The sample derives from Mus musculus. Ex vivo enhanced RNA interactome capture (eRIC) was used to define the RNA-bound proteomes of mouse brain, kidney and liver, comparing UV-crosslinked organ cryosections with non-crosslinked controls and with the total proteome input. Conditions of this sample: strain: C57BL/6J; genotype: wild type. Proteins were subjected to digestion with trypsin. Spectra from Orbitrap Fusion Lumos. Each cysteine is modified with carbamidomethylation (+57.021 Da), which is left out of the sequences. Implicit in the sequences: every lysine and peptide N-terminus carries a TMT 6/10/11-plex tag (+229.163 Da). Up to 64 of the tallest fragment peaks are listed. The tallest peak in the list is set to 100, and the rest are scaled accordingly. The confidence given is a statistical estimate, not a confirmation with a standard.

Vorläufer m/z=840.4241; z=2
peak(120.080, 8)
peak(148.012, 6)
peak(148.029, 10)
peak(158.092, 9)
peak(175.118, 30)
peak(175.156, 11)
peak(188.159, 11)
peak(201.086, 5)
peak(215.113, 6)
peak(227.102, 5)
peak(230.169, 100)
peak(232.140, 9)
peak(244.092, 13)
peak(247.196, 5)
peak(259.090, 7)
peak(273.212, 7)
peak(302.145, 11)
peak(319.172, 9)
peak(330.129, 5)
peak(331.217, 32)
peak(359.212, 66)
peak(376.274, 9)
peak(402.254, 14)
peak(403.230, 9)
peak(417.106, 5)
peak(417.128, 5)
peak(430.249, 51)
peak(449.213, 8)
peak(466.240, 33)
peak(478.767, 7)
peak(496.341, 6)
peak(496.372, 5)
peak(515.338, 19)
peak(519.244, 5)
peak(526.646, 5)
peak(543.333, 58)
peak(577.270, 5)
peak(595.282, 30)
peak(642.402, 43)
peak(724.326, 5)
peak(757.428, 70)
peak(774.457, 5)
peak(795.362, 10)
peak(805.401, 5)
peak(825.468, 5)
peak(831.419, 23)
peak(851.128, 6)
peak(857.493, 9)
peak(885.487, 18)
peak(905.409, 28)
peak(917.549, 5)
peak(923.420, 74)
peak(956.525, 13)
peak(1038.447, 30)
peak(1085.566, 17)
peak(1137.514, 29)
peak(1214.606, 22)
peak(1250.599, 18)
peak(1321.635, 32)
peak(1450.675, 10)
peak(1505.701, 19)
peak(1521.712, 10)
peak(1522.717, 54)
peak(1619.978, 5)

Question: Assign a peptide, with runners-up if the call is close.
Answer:
1. EALVDQAEEFSGR, very strong, 99%

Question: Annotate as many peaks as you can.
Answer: y1 (175.12); y2 (232.14); y3 (319.17); y4 (466.24); y5 (595.28); y6 (724.33); y7 (795.36); y8 (923.42); y9 (1038.45); y10 (1137.51); y11 (1250.60); y12 (1321.64); b1 (359.21); b2 (430.25); b3 (543.33); b4 (642.40); b5 (757.43); b6 (885.49); b7 (956.53); b8 (1085.57); b9 (1214.61); y1-NH3 (158.09); y2-NH3 (215.11); y3-NH3 (302.15); y4-NH3 (449.21); y5-H2O (577.27); y8-H2O (905.41); a1 (331.22); a2 (402.25); a3 (515.34); a6 (857.49); precursor-H2O++ (831.42); int AE (201.09); int DQ (244.09); int EE (259.09); int AEE (330.13); immonium F (120.08); cleaved tag (230.17)

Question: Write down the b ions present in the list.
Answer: b1, b2, b3, b4, b5, b6, b7, b8 and b9.

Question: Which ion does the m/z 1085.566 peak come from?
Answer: The signal at m/z 1085.566 corresponds to b8, namely the first 8 residues (EALVDQAE), charge 1+.

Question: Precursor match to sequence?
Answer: The error is -1.7 ppm, given a calculated m/z of 840.4255.